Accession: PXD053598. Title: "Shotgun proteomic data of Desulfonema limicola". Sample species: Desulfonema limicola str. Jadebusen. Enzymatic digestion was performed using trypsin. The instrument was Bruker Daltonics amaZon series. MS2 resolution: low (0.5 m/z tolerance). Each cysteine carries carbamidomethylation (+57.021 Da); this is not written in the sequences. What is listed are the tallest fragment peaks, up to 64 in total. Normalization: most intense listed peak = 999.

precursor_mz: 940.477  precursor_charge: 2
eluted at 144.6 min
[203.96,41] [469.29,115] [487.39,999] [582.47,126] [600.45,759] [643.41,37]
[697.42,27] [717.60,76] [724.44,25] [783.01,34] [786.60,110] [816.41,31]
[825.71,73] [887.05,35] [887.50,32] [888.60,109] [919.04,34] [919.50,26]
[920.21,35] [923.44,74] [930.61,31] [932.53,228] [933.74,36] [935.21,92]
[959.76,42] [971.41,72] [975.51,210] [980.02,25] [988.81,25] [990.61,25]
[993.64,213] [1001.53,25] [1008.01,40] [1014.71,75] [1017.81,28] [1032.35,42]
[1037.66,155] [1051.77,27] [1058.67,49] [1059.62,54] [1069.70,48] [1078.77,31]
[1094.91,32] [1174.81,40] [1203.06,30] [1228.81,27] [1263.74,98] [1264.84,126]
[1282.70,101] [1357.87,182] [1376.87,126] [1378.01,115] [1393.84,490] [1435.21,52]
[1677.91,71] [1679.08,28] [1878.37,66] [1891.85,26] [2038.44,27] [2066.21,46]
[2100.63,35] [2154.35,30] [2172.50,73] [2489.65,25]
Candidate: MVSTFLDQATWLPGEGK
P(correct): 0.90
Explained intensity: 57%
Bonds covered: 5 of 16
Source protein: Uncharacterized protein (dnl_32720, A0A975GH24)
Protein positions: 35-51
Organism: Desulfonema limicola
Observed mass: 1878.939 Da
Residues the ladder does not order: M1-V2, S3-A9, P13-K17
Ion assignments: 487.39 = y5; 600.45 = y6; 786.60 = y7; 887.50 = y8; 825.71 = y15^2; 993.64 = b9; 1393.84 = b12; 469.29 = y5-18; 582.47 = y6-18; 1069.70 = y10-17; 975.51 = b9-18; 1263.74 = b11-17; 1376.87 = b12-17; 1378.01 = b12-17 M+1